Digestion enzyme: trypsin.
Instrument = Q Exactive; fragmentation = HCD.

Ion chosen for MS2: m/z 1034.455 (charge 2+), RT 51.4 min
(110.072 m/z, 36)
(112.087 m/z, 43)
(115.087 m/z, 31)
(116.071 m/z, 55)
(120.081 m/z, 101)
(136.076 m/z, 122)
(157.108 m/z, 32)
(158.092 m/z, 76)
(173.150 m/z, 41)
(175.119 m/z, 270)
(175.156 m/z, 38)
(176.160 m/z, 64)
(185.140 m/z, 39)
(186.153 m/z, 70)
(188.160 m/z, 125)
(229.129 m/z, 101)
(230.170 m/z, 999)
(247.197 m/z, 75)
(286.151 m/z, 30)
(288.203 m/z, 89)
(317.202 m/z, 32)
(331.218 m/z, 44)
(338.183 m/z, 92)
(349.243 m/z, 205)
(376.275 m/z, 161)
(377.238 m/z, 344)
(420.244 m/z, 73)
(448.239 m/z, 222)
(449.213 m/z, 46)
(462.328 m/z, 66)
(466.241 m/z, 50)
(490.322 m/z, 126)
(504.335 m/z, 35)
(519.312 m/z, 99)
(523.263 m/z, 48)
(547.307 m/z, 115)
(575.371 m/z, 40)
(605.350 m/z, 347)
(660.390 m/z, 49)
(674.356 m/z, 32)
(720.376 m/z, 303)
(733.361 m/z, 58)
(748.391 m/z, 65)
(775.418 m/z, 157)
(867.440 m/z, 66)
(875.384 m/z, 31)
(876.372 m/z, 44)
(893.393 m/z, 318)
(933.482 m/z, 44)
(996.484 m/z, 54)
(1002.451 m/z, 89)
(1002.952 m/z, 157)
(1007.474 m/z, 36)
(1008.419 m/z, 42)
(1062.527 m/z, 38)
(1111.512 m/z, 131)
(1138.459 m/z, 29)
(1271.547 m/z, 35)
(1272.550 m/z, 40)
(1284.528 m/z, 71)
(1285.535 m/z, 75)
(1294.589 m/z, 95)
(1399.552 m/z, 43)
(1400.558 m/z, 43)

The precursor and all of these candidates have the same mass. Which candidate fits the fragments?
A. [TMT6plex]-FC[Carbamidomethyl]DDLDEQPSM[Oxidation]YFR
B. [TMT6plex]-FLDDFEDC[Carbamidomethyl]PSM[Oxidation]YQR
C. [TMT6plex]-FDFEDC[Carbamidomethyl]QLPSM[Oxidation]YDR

Candidate B: [TMT6plex]-FLDDFEDC[Carbamidomethyl]PSM[Oxidation]YQR. Ion types: b and y; matched: 2 for A, 10 for B and 3 for C.

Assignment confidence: very strong, 99%
Ion assignments:
immonium R-NH3 112.087
immonium F 120.081
immonium Y 136.076
y1-H2O 157.108
y1-NH3 158.092
y1 175.119
whole tag 230.170
y2-NH3 286.151
a1 349.243
b1 377.238
y3-NH3 449.213
a2 462.328
y3 466.241
b2 490.322
b3 605.350
b4 720.376
y6-CH4SO 733.361
b5 867.440
y7-CH4SO 893.393
b6 996.484
parent-CH4SO 2+ 1002.451
parent-CH4SO 2+ iso1 1002.952
y8-CH4SO 1008.419
b7 1111.512
b8 1271.547
b8 iso1 1272.550
y10-CH4SO 1284.528
y10-CH4SO iso1 1285.535
y11-CH4SO 1399.552
y11-CH4SO iso1 1400.558